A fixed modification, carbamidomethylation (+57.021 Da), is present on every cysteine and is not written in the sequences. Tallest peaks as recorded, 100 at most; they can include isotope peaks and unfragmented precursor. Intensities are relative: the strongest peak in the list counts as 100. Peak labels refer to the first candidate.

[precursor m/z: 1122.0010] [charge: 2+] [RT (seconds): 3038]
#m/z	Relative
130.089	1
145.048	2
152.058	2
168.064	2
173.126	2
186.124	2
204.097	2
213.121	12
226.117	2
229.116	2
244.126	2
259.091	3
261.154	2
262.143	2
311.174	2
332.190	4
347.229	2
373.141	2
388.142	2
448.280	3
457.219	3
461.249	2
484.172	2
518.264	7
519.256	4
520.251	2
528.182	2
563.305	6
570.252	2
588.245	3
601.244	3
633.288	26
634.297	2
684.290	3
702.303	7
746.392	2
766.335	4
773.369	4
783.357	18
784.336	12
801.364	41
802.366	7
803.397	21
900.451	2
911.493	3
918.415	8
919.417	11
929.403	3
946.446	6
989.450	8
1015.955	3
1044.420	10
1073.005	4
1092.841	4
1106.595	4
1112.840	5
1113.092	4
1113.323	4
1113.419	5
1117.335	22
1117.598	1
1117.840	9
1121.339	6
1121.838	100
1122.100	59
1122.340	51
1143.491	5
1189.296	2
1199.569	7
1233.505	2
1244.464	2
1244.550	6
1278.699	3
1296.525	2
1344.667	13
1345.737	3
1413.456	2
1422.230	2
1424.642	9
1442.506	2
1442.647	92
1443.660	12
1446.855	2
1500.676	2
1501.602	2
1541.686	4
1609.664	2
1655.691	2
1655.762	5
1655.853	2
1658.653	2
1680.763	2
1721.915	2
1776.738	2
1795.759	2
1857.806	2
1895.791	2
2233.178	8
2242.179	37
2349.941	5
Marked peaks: 347.229 is y3 +TVK; 448.280 is y4 +T; 563.305 is y5 +D; 929.403 is y9; 1044.420 is y10 +D; 1143.491 is y11 +V; 1244.550 is y12 +T; 1442.647 is y14 +PT; 1541.686 is y15 +V; 1655.762 is y16 +N; 588.245 is b5; 702.303 is b6 +N; 801.364 is b7 +V; 1199.569 is b11; 1609.664 is b15; 1795.759 is b17 +AD; 946.446 is y10-H3PO4; 1344.667 is y14-H3PO4; 1424.642 is y14-H2O; 1895.791 is y18-H2O; 570.252 is b5-H2O; 684.290 is b6-H2O; 783.357 is b7-H2O; 784.336 is b7-NH3; 173.126 is a2; 773.369 is a7; 1073.005 is p-H3PO4++; 259.091 is internal-EE; 311.174 is internal-NVP; 802.366 is b7 isotope; 1443.660 is y14 isotope
Interpretation: SIEEENVPTTVDS(+79.97)GAADTTVK
Estimated confidence: 0.99
Could also be: nothing close
Modified residues: phosphorylation on S13; Chemical formula: C89H148N23O42P; Mass error: -0.7 ppm; Share of listed intensity explained: 36%; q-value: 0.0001; Neutral mass: 2241.987 Da; Order not fixed by the main ion series: S1-E5, P8-T9, S13-A15, T19-K21

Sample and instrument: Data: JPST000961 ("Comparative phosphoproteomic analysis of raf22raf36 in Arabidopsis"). Origin (species): Arabidopsis thaliana. The study examines how the Raf-like kinases Raf36 and Raf22, which act downstream of SnRK2 kinases, shape abscisic acid (ABA) signalling in Arabidopsis. Phosphoproteomes of wild-type and raf22raf36-1 double mutant plants were compared to find proteins phosphorylated downstream of these kinases. The proteins underwent trypsin digestion. Acquisition instrument: TripleTOF 5600.